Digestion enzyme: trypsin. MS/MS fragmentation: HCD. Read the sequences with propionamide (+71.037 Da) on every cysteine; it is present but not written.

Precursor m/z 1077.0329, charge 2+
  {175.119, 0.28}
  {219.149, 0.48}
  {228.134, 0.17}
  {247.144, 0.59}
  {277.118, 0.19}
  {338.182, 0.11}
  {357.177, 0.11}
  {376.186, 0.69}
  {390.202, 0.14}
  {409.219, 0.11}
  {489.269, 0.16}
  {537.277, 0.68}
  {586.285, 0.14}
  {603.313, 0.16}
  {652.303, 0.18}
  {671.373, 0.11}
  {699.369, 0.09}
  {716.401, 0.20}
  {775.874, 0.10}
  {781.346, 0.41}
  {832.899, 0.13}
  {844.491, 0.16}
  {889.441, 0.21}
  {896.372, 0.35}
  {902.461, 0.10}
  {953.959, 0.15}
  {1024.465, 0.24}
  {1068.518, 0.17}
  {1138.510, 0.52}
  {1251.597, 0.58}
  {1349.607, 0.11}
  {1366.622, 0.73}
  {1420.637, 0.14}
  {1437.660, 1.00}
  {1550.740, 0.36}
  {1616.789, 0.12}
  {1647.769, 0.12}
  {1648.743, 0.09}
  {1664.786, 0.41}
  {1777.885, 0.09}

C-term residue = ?
Arginine [R].

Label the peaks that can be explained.
y1 = 175.119 | a2 = 219.149 | int(LN) = 228.134 | b2 = 247.144 | int(FE) = 277.118 | y2 = 338.182 | int(ELN) = 357.177 | b3 = 376.186 | int(FEL) = 390.202 | y3 = 409.219 | b4 = 489.269 | y4 = 537.277 | b5-NH3 = 586.285 | b5 = 603.313 | y5 = 652.303 | b6-NH3 = 699.369 | b6 = 716.401 | y13(2+) = 775.874 | y6 = 781.346 | y14(2+) = 832.899 | y15(2+) = 889.441 | y7 = 896.372 | b8 = 902.461 | y16(2+) = 953.959 | y8 = 1024.465 | p-NH3(2+) = 1068.518 | y9 = 1138.510 | y10 = 1251.597 | y11-NH3 = 1349.607 | y11 = 1366.622 | y12-NH3 = 1420.637 | y12 = 1437.660 | y13 = 1550.740 | b14 = 1616.789 | y14-NH3 = 1647.769 | y14 = 1664.786

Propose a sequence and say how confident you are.
VFELNLADLNKDEDQAYR, 0.99

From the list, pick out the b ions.
b2, b3, b4, b5, b6, b8 and b14.

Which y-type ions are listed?
y1, y2, y3, y4, y5, y6, y7, y8, y9, y10, y11, y12, y13, y14, y15 and y16.